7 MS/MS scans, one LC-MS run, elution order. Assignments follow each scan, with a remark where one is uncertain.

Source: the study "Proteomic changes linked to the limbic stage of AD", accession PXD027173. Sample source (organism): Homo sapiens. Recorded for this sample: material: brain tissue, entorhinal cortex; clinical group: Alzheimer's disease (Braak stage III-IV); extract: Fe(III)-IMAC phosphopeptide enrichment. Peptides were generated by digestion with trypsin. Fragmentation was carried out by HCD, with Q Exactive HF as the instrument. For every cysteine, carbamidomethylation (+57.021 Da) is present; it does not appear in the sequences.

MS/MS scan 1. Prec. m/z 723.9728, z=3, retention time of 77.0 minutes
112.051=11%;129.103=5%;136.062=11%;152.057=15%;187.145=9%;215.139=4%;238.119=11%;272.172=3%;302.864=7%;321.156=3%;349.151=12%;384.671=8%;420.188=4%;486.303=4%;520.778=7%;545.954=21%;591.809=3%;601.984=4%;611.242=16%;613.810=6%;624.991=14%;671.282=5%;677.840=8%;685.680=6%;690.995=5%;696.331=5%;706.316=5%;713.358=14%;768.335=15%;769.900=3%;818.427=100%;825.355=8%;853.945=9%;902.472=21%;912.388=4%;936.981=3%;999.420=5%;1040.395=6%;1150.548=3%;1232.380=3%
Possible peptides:
1) TLSQSSES[Phospho]GTLSSGPPGHTME	outside chance
2) TLSQSS[Phospho]ESGTLSSGPPGHTME	outside chance
3) TLSQS[Phospho]SESGTLSSGPPGHTME	outside chance
4) TLS[Phospho]QSSESGTLSSGPPGHTME	outside chance
Explained peaks under the best match:
187.145: a2
215.139: b2
384.671: y7++
671.282: y6
768.335: y7
825.355: y8
912.388: y9
999.420: y10
1040.395: b10-H2O

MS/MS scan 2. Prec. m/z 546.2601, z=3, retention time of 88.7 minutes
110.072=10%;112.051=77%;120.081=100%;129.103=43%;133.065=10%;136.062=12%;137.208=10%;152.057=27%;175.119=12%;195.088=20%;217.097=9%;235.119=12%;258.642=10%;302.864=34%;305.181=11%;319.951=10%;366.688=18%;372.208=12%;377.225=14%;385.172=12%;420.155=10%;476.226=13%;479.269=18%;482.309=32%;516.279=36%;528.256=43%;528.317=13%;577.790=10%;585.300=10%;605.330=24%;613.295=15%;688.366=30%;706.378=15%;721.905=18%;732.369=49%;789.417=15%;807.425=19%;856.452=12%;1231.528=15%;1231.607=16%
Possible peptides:
1) KLTFDTTFS[Phospho]PNTGK	probable
Explained peaks:
120.081: imm. F
129.103: y1-H2O
258.642: y5++
305.181: y3
366.688: y7-H3PO4++
516.279: y5
585.300: y6-H3PO4
605.330: b5
688.366: b6-H2O
706.378: b6
732.369: y7-H3PO4
789.417: b7-H2O
807.425: b7

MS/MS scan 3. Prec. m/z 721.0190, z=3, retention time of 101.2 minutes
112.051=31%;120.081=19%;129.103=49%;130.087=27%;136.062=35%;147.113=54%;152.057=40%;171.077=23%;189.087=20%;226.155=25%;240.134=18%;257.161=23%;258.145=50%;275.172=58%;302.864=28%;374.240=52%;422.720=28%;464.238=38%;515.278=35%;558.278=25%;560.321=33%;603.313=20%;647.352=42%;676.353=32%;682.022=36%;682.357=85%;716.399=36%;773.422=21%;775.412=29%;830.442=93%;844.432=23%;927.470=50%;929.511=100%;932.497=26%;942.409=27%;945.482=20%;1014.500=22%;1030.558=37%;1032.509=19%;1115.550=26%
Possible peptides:
1) KPTEFIGGVTSTS[Phospho]QSWVQK isolated at M+1	secure
Explained peaks:
120.081: imm. F
129.103: y1-H2O
130.087: y1-NH3
147.113: y1
171.077: int(TS-H2O)
189.087: int(TS)
226.155: b2
257.161: y2-H2O
258.145: y2-NH3
275.172: y2
374.240: y3
422.720: y7-H3PO4++
560.321: y4
603.313: b5
647.352: y5
716.399: b6
773.422: b7
775.412: y6
830.442: b8
844.432: y7-H3PO4
929.511: b9
942.409: y7
945.482: y8-H3PO4
1030.558: b10
1032.509: y9-H3PO4

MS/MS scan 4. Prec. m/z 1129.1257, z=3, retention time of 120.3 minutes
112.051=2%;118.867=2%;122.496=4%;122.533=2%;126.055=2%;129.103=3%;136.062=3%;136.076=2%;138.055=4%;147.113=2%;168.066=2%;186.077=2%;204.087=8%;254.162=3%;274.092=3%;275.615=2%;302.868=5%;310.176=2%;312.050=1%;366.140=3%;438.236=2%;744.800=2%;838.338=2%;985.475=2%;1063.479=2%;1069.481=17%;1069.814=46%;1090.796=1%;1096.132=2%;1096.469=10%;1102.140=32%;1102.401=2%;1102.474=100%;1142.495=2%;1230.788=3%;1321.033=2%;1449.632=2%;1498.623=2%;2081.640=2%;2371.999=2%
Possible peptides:
1) RPDIQYPDAT[Phospho]DEDITSHMES[Phospho]EELNGAYK isolated at M+1	outside chance
2) RPDIQYPDAT[Phospho]DEDITS[Phospho]HMESEELNGAYK isolated at M+1	outside chance
3) RPDIQYPDAT[Phospho]DEDITSHMES[Phospho]EELN[Deamidated]GAYK	outside chance
4) RPDIQYPDAT[Phospho]DEDIT[Phospho]SHMESEELNGAYK isolated at M+1	outside chance
Explained peaks under the best match:
129.103: y1-H2O
136.076: imm. Y
147.113: y1
254.162: b2
310.176: y2
438.236: y4
838.338: y14++
985.475: b8
1096.132: precursor-H3PO4+++
1096.469: precursor-H3PO4+++ 13C

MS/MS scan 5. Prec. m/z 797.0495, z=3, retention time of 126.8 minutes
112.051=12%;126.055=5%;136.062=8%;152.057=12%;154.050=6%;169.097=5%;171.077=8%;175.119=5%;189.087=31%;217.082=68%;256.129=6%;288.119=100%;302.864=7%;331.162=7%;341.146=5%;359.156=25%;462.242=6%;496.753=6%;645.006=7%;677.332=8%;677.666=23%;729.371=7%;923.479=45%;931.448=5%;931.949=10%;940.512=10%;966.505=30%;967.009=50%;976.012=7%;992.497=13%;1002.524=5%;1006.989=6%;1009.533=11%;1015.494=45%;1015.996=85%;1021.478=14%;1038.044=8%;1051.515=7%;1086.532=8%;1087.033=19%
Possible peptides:
1) SEAAPASLEGGSLKS[Phospho]PPPFFYR isolated at M+1	probable
Explained peaks:
169.097: int(AP)
175.119: y1
189.087: a2
217.082: b2
256.129: int(PAS)
288.119: b3
331.162: a4
341.146: b4-H2O
359.156: b4
462.242: y7++
496.753: y8-H3PO4++
729.371: y5
923.479: y7
931.448: y16++
931.949: y16++ 13C
966.505: y18-H3PO4++
967.009: y18-H3PO4++ 13C
992.497: y8-H3PO4
1006.989: y18-NH3++
1015.494: y18++
1015.996: y18++ 13C
1086.532: y20++
1087.033: y20++ 13C

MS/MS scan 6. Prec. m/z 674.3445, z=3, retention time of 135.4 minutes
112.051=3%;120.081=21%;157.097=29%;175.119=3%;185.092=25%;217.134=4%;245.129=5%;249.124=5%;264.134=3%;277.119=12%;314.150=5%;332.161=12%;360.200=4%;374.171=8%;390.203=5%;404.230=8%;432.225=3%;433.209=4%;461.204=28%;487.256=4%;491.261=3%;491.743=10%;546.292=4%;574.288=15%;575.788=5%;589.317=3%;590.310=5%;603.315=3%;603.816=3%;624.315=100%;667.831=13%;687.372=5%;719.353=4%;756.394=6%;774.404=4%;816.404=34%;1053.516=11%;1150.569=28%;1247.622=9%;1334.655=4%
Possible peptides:
1) SPFEIISPPAS[Dehydrated]PPEMVGQR	probable
Explained peaks:
120.081: imm. F
157.097: a2
175.119: y1
185.092: b2
217.134: int(PF-CO)
245.129: int(PF)
249.124: int(FE-CO)
264.134: int(S[Dehydrated]PP)
277.119: int(FE)
314.150: b3-H2O
332.161: b3
360.200: y3
374.171: int(PFE)
390.203: int(FEI)
432.225: int(PPAS[Dehydrated]P)
433.209: a4
461.204: b4
487.256: int(PFEI)
491.743: y9++
546.292: a5
574.288: b5
575.788: y11++
590.310: y5
624.315: y12++
667.831: y13++
687.372: b6
719.353: y6
756.394: b7-H2O
774.404: b7
816.404: y7
1053.516: y10
1150.569: y11
1247.622: y12
1334.655: y13

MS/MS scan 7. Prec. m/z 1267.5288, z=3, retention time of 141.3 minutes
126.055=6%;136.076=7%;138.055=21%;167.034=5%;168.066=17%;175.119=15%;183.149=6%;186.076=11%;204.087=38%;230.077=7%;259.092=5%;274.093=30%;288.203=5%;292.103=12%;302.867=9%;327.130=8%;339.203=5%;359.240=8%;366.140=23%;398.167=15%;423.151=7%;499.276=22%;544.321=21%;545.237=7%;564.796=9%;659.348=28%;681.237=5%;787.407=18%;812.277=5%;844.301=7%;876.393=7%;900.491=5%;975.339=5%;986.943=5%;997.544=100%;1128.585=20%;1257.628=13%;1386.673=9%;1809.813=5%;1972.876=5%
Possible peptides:
1) DNPAFSMLNDS[Phospho]DDDVIYGSDYEEMPLQN[Deamidated]GQAIR	probable
Explained peaks:
136.076: imm. Y
175.119: y1
230.077: b2
259.092: int(EE)
288.203: y2
327.130: b3
339.203: int(PLQ)
359.240: y3
398.167: b4
423.151: int(YGSD)
499.276: y9++
544.321: y5
545.237: b5
564.796: y10++
659.348: y6
787.407: y7
876.393: b8
900.491: y8
997.544: y9
1128.585: y10
1257.628: y11
1386.673: y12